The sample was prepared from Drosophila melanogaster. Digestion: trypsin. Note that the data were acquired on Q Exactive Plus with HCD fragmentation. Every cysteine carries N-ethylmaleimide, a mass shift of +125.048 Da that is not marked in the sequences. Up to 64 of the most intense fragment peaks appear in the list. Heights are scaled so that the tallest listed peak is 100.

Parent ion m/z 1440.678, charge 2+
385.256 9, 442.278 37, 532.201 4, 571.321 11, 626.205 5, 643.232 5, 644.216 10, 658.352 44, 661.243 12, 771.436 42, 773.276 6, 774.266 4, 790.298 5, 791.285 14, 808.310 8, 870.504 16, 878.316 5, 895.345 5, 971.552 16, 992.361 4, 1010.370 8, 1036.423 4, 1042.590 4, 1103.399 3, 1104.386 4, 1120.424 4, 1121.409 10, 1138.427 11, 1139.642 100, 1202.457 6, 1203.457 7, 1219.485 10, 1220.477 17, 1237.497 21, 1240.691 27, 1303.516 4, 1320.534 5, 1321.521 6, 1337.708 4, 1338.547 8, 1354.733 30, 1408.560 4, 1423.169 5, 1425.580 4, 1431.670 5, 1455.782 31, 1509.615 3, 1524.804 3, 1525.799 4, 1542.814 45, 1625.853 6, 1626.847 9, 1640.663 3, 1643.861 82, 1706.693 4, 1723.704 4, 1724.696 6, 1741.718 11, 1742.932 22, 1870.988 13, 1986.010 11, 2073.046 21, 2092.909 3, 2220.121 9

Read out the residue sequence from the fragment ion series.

With m/z 1440.678 and charge 2+, the precursor has a neutral mass of 2879.341 Da.

y ladder, read from the C-terminal end, beginning with water plus a proton (19.018):
y(n) 385.256: +366.238 = a gap of unknown composition
y(n) 442.278: +57.022 = G
y(n) 571.321: +129.043 = E
y(n) 658.352: +87.031 = S
y(n) 771.436: +113.084 = L/I
y(n) 870.504: +99.068 = V
y(n) 971.552: +101.048 = T
y(n) 1042.590: +71.038 = A
y(n) 1139.642: +97.052 = P
y(n) 1240.691: +101.049 = T
y(n) 1354.733: +114.042 = N
y(n) 1455.782: +101.049 = T
y(n) 1542.814: +87.032 = S
y(n) 1643.861: +101.047 = T
y(n) 1742.932: +99.071 = V
y(n) 1870.988: +128.056 = Q
y(n) 1986.010: +115.022 = D
y(n) 2073.046: +87.036 = S
y(n) 2220.121: +147.075 = F
Going from the last y ion to the whole peptide (MH+): 660.23 = a gap of unknown composition

b series read N-terminus first; origin at a proton (1.007):
b(n) 532.201: +531.194 = a gap of unknown composition
b(n) 661.243: +129.042 = E
b(n) 808.310: +147.067 = F
b(n) 895.345: +87.035 = S
b(n) 1010.370: +115.025 = D
b(n) 1138.427: +128.057 = Q
b(n) 1237.497: +99.070 = V
b(n) 1338.547: +101.050 = T
b(n) 1425.580: +87.033 = S
b(n) 1640.663: +215.083 = a gap consistent with N + T, or Q + S
b(n) 1741.718: +101.055 = T

Partial sequence: {531.194}EFSDQVTSTNTPATVLSEG{366.238}. I and L are not distinguished.

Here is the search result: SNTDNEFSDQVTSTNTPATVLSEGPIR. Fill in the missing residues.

SNTDN accounts for the 531.194 gap (calc. 531.193).
PIR accounts for the 366.238 gap (calc. 366.238).
Peptide mass: 2879.342 Da (calculated).

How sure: 99%
Ions assigned:
385.26: y3
442.28: y4
571.32: y5
658.35: y6
771.44: y7
870.50: y8
971.55: y9
1042.59: y10
1139.64: y11
1240.69: y12
1354.73: y13
1455.78: y14
1542.81: y15
1643.86: y16
1742.93: y17
1870.99: y18
1986.01: y19
2073.05: y20
2220.12: y21
532.20: b5
661.24: b6
808.31: b7
895.35: b8
1010.37: b9
1138.43: b10
1237.50: b11
1338.55: b12
1425.58: b13
1640.66: b15
1741.72: b16
1337.71: y13-NH3
1524.80: y15-H2O
1525.80: y15-NH3
1625.85: y16-H2O
1626.85: y16-NH3
643.23: b6-H2O
644.22: b6-NH3
790.30: b7-H2O
791.29: b7-NH3
878.32: b8-NH3
992.36: b9-H2O
1120.42: b10-H2O
1121.41: b10-NH3
1219.49: b11-H2O
1220.48: b11-NH3
1320.53: b12-H2O
1321.52: b12-NH3
1408.56: b13-NH3
1723.70: b16-H2O
1724.70: b16-NH3
2092.91: b20-NH3
1431.67: prec-H2O++